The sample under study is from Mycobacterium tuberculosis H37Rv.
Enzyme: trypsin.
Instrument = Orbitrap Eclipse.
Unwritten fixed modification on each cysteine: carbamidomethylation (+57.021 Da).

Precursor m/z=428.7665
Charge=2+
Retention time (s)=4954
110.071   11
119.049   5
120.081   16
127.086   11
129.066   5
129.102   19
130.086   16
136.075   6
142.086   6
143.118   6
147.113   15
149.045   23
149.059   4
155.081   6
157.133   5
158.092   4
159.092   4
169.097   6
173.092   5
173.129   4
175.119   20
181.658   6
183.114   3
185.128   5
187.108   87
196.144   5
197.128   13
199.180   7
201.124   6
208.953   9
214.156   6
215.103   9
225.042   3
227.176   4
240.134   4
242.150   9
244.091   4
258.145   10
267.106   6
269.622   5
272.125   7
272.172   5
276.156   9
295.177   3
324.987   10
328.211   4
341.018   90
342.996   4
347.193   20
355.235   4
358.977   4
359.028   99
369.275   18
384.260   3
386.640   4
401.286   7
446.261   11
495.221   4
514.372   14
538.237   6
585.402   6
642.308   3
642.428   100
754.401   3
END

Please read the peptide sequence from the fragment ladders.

Precursor m/z 428.7665 at 2+ works out to 855.518 Da neutral mass.

y fragments, read from the C-terminus, starting with one water and one proton (19.018):
y1 175.119: +156.101 = R
y3 401.286: +226.167 = possibly L/I + L/I
y4 514.372: +113.086 = L/I
y5 585.402: +71.030 = A
y6 642.428: +57.026 = G
Between the last y ion and the whole peptide (MH+): 214.10 = a gap that fits D + V (order open)

b series, read from the N-terminus, beginning at a proton (1.007):
b2 215.103: +214.096 = a gap that fits D + V (order open)
b3 272.125: +57.022 = G

Combined: <214.096>GAL<226.167>R. These steps give only the mass of each gap. I and L are not distinguished.

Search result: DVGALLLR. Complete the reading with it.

DV accounts for the 214.096 gap (calc. 214.095).
LL accounts for the 226.167 gap (calc. 226.168).
Total: 855.518 Da calculated, 855.518 Da from the precursor.

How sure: secure, 99%
Peak annotations:
175.119	y1
401.286	y3
514.372	y4
585.402	y5
642.428	y6
215.103	b2
272.125	b3
158.092	y1-NH3
384.260	y3-NH3
187.108	a2
242.150	internal GAL
355.235	internal GALL